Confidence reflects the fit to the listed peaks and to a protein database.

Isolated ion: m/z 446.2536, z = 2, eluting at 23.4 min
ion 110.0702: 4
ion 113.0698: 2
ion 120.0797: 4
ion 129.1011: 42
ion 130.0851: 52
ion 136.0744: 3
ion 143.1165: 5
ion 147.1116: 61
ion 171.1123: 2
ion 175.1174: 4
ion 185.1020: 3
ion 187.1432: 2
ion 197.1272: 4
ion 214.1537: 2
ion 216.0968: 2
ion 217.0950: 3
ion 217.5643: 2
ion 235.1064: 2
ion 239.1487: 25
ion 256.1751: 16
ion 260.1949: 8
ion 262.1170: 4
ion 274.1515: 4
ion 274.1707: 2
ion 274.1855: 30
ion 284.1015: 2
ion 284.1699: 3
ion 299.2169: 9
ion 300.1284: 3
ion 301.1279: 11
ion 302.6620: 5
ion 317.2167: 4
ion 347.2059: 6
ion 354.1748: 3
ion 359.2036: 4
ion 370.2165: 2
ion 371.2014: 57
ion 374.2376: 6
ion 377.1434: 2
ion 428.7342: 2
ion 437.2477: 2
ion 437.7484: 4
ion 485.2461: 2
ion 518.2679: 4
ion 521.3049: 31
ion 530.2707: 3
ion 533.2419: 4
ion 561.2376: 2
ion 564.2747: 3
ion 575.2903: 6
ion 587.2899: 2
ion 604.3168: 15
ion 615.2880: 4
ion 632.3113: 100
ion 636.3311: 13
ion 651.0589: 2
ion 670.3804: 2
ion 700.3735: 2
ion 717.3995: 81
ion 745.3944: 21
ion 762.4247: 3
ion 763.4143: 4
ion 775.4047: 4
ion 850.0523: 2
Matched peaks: y_1 at 147.1116 | y_2 at 260.1949 | y_3 at 317.2167 | y_4 at 374.2376 | y_5 at 521.3049 | y_6 at 636.3311 | b_2 at 256.1751 | b_3 at 371.2014 | b_4 at 518.2679 | b_5 at 575.2903 | b_6 at 632.3113 | b_7 at 745.3944 | y_1-H2O at 129.1011 | y_1-NH3 at 130.0851 | y_7-NH3 at 775.4047 | b_2-NH3 at 239.1487 | b_3-NH3 at 354.1748 | b_6-NH3 at 615.2880 | a_6 at 604.3168 | a_7 at 717.3995 | p-H2O++ at 437.2477 | int GI-CO at 143.1165 | int GI at 171.1123 | int FGG at 262.1170 | int DFGG at 377.1434 | Imm-F at 120.0797
Best candidate: VRDFGGIK - almost certain, 99%
Formula: C40H66N12O11; Calculated mass: 890.4974 Da; Explained intensity: 79%; Backbone bonds with an ion: 6 of 7; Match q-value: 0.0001; Stretches of unproven order: V1-R2

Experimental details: The origin of the sample is Flavobacterium johnsoniae UW101. Conditions of this sample: strain: UW101; material: soluble fraction; extract: SDS-PAGE gel bands, trypsin digest. The proteins were cleaved with trypsin. The spectra were recorded on Orbitrap Fusion Lumos.